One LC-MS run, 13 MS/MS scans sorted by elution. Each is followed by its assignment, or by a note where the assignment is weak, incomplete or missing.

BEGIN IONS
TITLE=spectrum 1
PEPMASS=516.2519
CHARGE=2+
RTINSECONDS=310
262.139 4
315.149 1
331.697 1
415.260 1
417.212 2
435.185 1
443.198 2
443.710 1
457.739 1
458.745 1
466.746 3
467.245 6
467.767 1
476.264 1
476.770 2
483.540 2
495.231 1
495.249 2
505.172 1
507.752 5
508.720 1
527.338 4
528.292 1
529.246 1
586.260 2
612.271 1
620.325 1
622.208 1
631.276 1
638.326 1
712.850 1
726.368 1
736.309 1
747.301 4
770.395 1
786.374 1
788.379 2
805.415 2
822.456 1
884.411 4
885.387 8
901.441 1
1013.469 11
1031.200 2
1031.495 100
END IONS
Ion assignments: y2+ (262.139), b6++ (443.198), y3+ (505.172), b4+ (527.338), y5+ (747.301), b6+ (885.387), precursor+ (1031.495)
Top candidate: KRELY[+79.9663]DK
Estimated confidence: strong
Other candidates: n/a
Matched intensity: 62% | Cleavages seen: 4 of 6

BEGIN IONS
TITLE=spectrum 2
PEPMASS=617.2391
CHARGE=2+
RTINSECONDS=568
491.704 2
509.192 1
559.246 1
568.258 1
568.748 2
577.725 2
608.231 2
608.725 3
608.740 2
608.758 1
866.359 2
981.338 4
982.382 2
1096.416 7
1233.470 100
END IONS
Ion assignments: precursor-H3PO4++ (568.258), precursor-H2O++ (608.231), precursor-NH3++ (608.725), y5+ (866.359), y7+ (1096.416), precursor+ (1233.470)
Top candidate: HDDY[+79.9663]YRER
Estimated confidence: weak
Other candidates: HDDYY[+79.9663]RER, very weak

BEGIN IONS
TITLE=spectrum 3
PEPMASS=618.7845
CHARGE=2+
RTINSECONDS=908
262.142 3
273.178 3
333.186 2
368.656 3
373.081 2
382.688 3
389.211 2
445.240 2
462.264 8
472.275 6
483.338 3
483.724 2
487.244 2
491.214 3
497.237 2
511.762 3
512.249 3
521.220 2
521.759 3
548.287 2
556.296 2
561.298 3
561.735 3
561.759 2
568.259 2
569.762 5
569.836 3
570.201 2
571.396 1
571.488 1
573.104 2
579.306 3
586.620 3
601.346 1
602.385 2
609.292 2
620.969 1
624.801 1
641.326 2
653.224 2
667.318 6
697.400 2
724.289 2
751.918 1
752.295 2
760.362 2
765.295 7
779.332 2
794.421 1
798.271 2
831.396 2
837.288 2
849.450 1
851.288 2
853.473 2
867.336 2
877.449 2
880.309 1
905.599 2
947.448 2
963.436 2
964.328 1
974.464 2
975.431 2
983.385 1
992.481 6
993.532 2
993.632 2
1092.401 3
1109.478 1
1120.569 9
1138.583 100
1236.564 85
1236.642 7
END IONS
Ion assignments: y2+ (262.142), b7-H3PO4++ (382.688), y4+ (472.275), b6-H3PO4+ (667.318), y6+ (697.400), b6+ (765.295), y7+ (853.473), b8-H3PO4+ (877.449), b8+ (975.431), b9-H3PO4+ (992.481), precursor+ (1236.564)
Top candidate: T[+79.9663]DSRPQPLDK
Estimated confidence: weak
Other candidates: TDS[+79.9663]RPQPLDK, very weak

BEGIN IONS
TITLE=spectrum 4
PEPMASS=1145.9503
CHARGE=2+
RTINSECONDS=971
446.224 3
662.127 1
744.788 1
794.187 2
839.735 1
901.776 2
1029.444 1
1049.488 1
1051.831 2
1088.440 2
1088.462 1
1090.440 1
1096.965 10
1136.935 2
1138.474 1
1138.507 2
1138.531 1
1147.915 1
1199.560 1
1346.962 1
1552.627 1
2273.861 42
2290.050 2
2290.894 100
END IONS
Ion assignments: y4+ (446.224), precursor-H3PO4++ (1096.965), precursor-H2O++ (1136.935), y11+ (1199.560), y14+ (1552.627), precursor+ (2290.894)
Top candidate: QRGS[+79.9663]ETGS[+79.9663]ETHESDLAPSDK
Estimated confidence: very weak
Other candidates: QRGSET[+79.9663]GS[+79.9663]ETHESDLAPSDK, very weak; QRGS[+79.9663]ETGSETHES[+79.9663]DLAPSDK, very weak

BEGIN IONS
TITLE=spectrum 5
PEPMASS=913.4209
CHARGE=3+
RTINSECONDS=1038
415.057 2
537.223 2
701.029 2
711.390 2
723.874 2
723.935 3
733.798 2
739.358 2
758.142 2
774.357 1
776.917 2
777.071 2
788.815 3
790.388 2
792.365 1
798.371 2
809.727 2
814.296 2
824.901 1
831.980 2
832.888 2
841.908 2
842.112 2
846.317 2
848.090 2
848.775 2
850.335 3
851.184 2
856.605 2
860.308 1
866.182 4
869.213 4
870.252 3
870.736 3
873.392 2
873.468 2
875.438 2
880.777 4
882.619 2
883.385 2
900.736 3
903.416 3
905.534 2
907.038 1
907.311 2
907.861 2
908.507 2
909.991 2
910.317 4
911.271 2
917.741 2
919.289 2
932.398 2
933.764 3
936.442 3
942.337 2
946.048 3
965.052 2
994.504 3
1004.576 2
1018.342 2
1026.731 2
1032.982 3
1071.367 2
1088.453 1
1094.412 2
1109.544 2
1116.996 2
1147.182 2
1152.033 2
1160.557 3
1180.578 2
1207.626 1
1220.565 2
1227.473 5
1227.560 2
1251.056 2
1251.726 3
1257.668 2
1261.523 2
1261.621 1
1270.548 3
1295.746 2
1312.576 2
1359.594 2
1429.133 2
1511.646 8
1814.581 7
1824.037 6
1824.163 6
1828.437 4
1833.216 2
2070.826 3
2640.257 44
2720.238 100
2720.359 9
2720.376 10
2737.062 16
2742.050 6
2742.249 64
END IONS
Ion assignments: no ion series assigned
Top candidate: no reliable match

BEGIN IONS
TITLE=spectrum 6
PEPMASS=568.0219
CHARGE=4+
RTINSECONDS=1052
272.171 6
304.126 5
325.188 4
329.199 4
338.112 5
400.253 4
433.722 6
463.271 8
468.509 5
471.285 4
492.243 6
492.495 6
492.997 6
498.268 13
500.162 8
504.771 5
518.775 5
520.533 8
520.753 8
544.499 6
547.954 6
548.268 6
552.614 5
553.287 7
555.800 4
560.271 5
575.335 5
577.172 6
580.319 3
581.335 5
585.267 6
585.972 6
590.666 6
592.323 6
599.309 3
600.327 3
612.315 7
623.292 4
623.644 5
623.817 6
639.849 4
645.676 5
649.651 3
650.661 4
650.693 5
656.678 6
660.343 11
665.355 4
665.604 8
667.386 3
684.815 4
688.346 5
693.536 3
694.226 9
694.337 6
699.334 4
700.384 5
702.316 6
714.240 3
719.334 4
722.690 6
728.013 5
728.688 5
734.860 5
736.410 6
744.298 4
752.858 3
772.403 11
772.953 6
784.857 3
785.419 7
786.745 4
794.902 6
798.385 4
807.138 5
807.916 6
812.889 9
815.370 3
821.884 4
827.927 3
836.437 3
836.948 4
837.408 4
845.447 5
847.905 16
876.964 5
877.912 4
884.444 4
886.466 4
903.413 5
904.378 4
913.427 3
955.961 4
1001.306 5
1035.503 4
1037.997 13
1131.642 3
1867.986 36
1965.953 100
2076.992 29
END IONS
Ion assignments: y2+ (272.171), int(PVQ) (325.188), y16++++ (492.243), y16++++ iso1 (492.495), y4+ (498.268), y15+++ (623.644), y10++ (623.817), y11++ (688.346), y18+++ (728.013), y6-H2O+ (744.298), y12++ (752.858), y13-H3PO4++ (772.403), y13-NH3++ (812.889), y14-H3PO4++ (836.437), b15-H3PO4++ (837.408), y16-H3PO4+ (1867.986), y16+ (1965.953), y17-H2O+ (2076.992)
Top candidate: SSEPVQHEESIRKPS[+79.9663]PEPR
Estimated confidence: moderate
Other candidates: SSEPVQHEES[+79.9663]IRKPSPEPR, very weak

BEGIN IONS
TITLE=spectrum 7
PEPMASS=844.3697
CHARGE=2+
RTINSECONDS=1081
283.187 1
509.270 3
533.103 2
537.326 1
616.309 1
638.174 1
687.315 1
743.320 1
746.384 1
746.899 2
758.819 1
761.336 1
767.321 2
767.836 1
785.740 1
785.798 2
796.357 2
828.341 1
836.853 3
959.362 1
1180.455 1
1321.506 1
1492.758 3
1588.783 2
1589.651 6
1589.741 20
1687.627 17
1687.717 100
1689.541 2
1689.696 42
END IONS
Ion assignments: b5+ (509.270), y7-H2O+ (743.320), y14-NH3++ (758.819), y7+ (761.336), y14++ (767.321), precursor+ (1687.717)
Top candidate: GPKPEPPGS[+79.9663]GS[+79.9663]PAPPR
Estimated confidence: weak
Other candidates: n/a

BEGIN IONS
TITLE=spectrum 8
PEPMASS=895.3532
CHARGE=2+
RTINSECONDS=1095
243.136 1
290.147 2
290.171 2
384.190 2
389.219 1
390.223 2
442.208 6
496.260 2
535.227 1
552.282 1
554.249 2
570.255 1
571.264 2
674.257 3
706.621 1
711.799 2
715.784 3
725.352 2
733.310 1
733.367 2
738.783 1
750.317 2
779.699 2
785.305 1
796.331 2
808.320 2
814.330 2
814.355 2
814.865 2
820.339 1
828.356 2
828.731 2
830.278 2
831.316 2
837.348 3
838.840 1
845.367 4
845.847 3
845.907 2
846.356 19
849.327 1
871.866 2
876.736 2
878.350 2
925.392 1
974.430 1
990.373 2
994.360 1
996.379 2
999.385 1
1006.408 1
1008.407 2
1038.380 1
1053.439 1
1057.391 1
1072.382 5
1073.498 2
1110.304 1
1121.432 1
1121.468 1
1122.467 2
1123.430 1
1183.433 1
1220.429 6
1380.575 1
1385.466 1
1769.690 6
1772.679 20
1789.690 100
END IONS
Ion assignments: y2+ (290.147), y3+ (389.219), b5+ (442.208), b6+ (570.255), y11++ (738.783), y6+ (796.331), y13++ (831.316), precursor-H3PO4++ (846.356), y7+ (925.392), b9+ (994.360), y8+ (1053.439), y9-H3PO4+ (1122.467), y9+ (1220.429), precursor+ (1789.690)
Top candidate: GAGQQQS[+79.9663]QEM[+15.9949]MEVDR
Estimated confidence: weak
Other candidates: GAGQQQS[+79.9663]QEMM[+15.9949]EVDR, weak

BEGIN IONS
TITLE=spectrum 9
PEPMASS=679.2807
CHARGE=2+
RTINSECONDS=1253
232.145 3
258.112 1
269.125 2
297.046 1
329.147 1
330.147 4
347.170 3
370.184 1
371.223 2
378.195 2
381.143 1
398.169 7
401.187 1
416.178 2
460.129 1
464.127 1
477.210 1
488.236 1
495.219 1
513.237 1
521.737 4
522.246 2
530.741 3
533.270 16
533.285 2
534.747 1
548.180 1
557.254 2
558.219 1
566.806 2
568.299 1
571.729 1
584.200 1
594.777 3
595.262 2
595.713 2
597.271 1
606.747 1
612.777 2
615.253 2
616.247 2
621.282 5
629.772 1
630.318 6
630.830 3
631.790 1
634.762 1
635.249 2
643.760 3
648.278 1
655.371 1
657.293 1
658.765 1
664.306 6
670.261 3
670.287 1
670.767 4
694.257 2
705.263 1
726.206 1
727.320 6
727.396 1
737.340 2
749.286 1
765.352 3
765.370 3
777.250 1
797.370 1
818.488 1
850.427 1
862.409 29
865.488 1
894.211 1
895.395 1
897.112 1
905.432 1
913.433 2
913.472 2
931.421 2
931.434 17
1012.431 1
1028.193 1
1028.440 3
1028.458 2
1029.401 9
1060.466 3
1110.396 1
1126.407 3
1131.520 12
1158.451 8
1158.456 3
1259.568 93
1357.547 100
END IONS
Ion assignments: y2+ (232.145), int(GAE) (258.112), b4+ (329.147), y3-NH3+ (330.147), y3+ (347.170), b5-H3PO4+ (398.169), b6-H3PO4+ (495.219), y10-H3PO4++ (530.741), y5+ (533.270), y12-H3PO4++ (594.777), y11++ (615.253), y12-H2O++ (634.762), y12-NH3++ (635.249), y12++ (643.760), y6+ (664.306), precursor-H2O++ (670.261), precursor-NH3++ (670.767), b7+ (694.257), b8-H3PO4+ (727.320), y7+ (765.352), y8+ (862.409), y9-H3PO4+ (931.434), b11-H3PO4+ (1028.440), y9+ (1029.401), y10-H3PO4+ (1060.466), b11+ (1126.407), y11-H3PO4+ (1131.520), y10+ (1158.451), precursor+ (1357.547)
Top candidate: AGAES[+79.9663]PTMSVDGR
Estimated confidence: very strong
Other candidates: n/a
Matched intensity: 57% | Cleavages seen: 10 of 12

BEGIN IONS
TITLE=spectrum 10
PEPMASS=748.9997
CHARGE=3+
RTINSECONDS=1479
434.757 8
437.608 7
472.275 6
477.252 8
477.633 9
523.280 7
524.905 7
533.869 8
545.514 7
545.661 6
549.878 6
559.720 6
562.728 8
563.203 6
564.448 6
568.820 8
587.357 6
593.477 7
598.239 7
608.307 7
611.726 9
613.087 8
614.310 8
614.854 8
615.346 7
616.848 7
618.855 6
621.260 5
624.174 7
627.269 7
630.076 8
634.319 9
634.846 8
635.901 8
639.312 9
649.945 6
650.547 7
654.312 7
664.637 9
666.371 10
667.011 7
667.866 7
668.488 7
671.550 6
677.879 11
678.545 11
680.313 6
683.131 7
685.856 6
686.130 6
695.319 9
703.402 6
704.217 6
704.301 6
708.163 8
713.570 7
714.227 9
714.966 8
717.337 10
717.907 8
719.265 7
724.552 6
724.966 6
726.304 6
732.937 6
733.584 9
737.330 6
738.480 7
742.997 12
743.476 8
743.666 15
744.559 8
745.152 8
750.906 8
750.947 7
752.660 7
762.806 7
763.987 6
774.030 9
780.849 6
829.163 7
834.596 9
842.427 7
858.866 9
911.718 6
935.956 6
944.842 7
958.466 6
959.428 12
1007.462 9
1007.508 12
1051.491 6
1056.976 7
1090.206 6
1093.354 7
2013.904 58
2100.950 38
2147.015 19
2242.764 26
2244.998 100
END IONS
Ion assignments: y4+ (472.275), y11-H3PO4++ (562.728), y11++ (611.726), y5-H2O+ (621.260), y6+ (726.304), precursor-H2O+++ (742.997), y15++ (858.866), y18-H3PO4++ (958.466), y18++ (1007.462), y18+ (2013.904), y19+ (2100.950), precursor+ (2244.998)
Top candidate: GSSPSIRPIQGSQGS[+79.9663]SS[+79.9663]PVEK
Estimated confidence: weak
Other candidates: GSSPSIRPIQGS[+79.9663]QGSSS[+79.9663]PVEK, very weak; GSSPSIRPIQGSQGS[+79.9663]S[+79.9663]SPVEK, very weak; GSSPSIRPIQGSQGSS[+79.9663]S[+79.9663]PVEK, very weak

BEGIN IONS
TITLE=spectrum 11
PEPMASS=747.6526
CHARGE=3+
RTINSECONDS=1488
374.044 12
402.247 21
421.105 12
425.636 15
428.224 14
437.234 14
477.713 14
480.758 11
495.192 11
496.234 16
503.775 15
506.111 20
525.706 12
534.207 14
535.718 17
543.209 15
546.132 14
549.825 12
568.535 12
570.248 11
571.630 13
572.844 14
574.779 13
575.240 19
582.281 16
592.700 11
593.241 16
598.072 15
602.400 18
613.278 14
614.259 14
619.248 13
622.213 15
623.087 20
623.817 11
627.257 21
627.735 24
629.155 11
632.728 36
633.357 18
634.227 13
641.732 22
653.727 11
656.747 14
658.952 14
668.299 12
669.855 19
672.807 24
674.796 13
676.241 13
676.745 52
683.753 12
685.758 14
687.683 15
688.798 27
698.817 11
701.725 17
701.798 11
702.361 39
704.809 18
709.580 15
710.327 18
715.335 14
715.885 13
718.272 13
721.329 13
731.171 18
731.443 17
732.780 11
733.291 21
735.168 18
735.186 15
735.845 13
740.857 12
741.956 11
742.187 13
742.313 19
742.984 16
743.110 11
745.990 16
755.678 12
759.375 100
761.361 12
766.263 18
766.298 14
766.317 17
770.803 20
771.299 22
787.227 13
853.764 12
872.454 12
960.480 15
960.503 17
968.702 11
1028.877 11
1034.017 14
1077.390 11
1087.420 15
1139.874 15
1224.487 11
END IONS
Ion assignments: y3+ (402.247), y8-NH3++ (428.224), b12-H3PO4++ (543.209), y11++ (613.278), b13-H2O++ (632.728), b13++ (641.732), b14-H2O++ (676.241), y6+ (702.361), b15-H2O++ (732.780), y7+ (759.375), y8+ (872.454)
Top candidate: SSGGSEHSTEGS[+79.9663]VSLGDGQLNR
Estimated confidence: very weak
Other candidates: S[+79.9663]SGGSEHSTEGSVSLGDGQLNR, very weak; SSGGS[+79.9663]EHSTEGSVSLGDGQLNR, very weak; SSGGSEHS[+79.9663]TEGSVSLGDGQLNR, very weak

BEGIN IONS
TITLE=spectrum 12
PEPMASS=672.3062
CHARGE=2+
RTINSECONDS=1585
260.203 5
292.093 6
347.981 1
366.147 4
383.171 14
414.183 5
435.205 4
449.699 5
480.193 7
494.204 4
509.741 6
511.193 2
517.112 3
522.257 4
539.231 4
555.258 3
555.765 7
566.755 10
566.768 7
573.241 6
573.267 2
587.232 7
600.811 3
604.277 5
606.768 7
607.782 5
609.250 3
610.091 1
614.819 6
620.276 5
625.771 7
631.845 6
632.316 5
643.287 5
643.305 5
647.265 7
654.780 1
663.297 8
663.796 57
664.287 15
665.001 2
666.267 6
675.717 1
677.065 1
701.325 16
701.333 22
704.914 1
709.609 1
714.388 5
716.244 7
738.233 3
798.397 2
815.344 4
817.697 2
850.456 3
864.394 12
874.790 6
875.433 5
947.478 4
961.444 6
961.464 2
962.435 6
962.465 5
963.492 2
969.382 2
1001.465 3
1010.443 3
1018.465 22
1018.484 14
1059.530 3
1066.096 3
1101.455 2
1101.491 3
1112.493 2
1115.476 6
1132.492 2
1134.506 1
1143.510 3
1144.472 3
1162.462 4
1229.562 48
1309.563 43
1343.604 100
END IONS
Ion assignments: b4-NH3+ (366.147), b4+ (383.171), y8++ (509.741), y9++ (566.755), y4+ (604.277), y10-NH3++ (606.768), b6+ (643.287), precursor-H2O++ (663.297), precursor-NH3++ (663.796), y5+ (701.325), int(PYPY[+79.9663]TL) (815.344), y6+ (864.394), y7+ (961.444), y8+ (1018.465), y9-NH3+ (1115.476), y9+ (1132.492), y10+ (1229.562), precursor+ (1343.604)
Top candidate: NPNGPYPY[+79.9663]TLK
Estimated confidence: very strong
Other candidates: n/a
Matched intensity: 50% | Cleavages seen: 7 of 10

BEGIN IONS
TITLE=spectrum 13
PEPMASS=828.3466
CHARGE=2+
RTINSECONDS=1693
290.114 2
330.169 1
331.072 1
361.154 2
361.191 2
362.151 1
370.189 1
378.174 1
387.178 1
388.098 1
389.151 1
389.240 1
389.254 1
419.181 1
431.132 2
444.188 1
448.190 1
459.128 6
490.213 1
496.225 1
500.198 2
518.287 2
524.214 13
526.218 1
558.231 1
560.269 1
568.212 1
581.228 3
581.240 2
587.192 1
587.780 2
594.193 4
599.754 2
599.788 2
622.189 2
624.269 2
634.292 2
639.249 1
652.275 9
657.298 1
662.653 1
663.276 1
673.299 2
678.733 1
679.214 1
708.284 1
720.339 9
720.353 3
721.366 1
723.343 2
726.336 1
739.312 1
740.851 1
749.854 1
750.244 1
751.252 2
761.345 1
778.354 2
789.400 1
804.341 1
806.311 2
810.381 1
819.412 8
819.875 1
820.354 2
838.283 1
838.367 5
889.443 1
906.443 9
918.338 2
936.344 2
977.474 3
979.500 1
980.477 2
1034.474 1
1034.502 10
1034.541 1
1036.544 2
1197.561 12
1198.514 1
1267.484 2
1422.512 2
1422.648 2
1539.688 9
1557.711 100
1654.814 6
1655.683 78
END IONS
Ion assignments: b3-H3PO4+ (290.114), b2+ (331.072), b4-H3PO4+ (361.154), b3+ (388.098), y3+ (389.240), a4+ (431.132), b4+ (459.128), y4+ (518.287), b5-H3PO4+ (524.214), b6-H3PO4+ (581.240), a5+ (594.193), b5+ (622.189), b7-H3PO4+ (652.275), b6+ (679.214), y6+ (720.339), b8-H3PO4+ (739.312), b7+ (750.244), y7+ (819.412), b9-H3PO4+ (838.367), y8+ (906.443), b9-H2O+ (918.338), b9+ (936.344), y9+ (977.474), y10+ (1034.502), y11+ (1197.561), precursor+ (1655.683)
Top candidate: YS[+79.9663]GAYGASVSDEELK
Estimated confidence: very strong
Other candidates: n/a
Matched intensity: 49% | Cleavages seen: 10 of 14

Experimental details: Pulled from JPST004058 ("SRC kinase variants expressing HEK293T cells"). Sample: Homo sapiens. Conditions of this sample: strain: HEK293T; material: cell lysate; extract: TiO2 phosphopeptide enrichment. Proteolysis: trypsin.